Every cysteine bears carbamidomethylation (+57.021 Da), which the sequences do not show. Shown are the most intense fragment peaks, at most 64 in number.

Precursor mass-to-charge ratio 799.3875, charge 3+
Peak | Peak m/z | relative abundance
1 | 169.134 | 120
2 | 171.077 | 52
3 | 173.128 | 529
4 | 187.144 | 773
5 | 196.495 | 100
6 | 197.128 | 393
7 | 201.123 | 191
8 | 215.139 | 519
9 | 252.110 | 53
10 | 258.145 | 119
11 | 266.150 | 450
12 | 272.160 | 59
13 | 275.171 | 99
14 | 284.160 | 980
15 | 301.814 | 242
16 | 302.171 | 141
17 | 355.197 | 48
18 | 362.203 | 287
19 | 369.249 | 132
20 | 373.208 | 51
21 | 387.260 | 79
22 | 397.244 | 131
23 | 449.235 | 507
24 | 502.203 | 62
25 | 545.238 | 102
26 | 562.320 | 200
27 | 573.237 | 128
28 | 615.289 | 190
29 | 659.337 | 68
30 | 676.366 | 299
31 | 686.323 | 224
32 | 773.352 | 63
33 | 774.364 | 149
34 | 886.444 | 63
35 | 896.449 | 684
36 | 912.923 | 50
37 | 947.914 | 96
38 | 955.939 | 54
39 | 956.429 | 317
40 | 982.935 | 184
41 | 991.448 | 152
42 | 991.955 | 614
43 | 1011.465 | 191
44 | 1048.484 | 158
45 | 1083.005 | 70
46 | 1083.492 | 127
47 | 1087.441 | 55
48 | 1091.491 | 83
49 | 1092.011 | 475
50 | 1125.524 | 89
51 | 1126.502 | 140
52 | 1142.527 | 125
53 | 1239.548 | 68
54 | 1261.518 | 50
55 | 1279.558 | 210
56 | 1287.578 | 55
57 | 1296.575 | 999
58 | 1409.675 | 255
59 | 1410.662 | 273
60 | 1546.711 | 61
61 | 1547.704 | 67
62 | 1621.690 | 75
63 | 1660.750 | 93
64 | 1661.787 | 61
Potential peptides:
- LTSIASYNHLGNNDGYNLSSQK, probability 99%
Modified residues: none; Explained intensity: 64%; Backbone bonds with an ion: 17 of 21; Taxon: Sordaria macrospora; Precursor neutral mass: 2395.141 Da
Annotated peaks: 1296.575 = y12, 284.160 = b3-H2O, 187.144 = a2, 896.449 = y8, 173.128 = SI-CO internal, 215.139 = b2, 449.235 = y4, 197.128 = b2-H2O, 676.366 = y6, 362.203 = y3, 1409.675 = y13, 1279.558 = y12-NH3, 562.320 = y5, 1011.465 = y9, 201.123 = SI internal, 982.935 = y18-NH3++, 991.448 = y18++, 302.171 = b3, 397.244 = b4-H2O, 258.145 = y2-NH3, 275.171 = y2, 1660.750 = y15, 1125.524 = y10, 1091.491 = y20++, 1083.005 = y20-NH3++, 659.337 = y6-NH3, 1239.548 = y11, 1547.704 = y14 iso1, 502.203 = SYNH internal, 1546.711 = y14, 272.160 = SIA internal, 955.939 = y17++, 252.110 = NH internal, 373.208 = TSIA internal

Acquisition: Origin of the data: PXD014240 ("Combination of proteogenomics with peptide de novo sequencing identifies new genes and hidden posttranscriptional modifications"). Sample origin: Sordaria macrospora. Recorded for this sample: strain: R19027 (wild type); genotype: wild type; genome: PRJNA391581; material: mycelium; time: 7 days; medium: BMM liquid medium; method: trypsin digestion, pH 8. The proteins were cleaved with trypsin.